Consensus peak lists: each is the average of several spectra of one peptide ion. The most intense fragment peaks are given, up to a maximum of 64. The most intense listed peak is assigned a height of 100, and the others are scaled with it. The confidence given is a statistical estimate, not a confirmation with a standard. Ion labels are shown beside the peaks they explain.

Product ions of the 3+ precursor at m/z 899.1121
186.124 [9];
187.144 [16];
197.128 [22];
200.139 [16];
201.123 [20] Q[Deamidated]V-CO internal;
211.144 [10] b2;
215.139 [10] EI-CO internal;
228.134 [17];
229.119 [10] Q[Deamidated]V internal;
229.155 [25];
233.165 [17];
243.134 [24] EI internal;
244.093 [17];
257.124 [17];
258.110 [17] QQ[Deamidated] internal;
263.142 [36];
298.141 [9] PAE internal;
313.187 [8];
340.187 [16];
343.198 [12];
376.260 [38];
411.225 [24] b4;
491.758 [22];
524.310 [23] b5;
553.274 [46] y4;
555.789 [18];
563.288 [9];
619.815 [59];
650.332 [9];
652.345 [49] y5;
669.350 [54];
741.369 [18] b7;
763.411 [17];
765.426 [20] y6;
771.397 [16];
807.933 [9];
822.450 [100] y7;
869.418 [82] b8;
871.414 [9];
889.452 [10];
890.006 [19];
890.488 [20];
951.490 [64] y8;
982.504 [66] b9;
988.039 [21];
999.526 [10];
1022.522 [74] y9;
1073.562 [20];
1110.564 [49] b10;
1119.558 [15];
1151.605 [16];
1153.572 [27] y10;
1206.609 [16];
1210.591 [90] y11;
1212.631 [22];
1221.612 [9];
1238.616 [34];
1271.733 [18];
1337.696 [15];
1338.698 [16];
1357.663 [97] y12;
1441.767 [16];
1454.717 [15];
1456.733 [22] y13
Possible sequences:
1. IPAEIGC[Carbamidomethyl]QLQQ[Deamidated]VFGMAEGLVNYTR 90%
2. IPAEIGC[Carbamidomethyl]QLQ[Deamidated]QVFGMAEGLVNYTR 10%
The site of the modification is ambiguous.
Cleavages seen: 17 of 23 | Protein's organism: Escherichia coli | Stretches of unproven order: I1-P2, A3-E4, G6-C7, N21-R24

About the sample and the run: Sample source (organism): Escherichia coli. These are HCD spectra.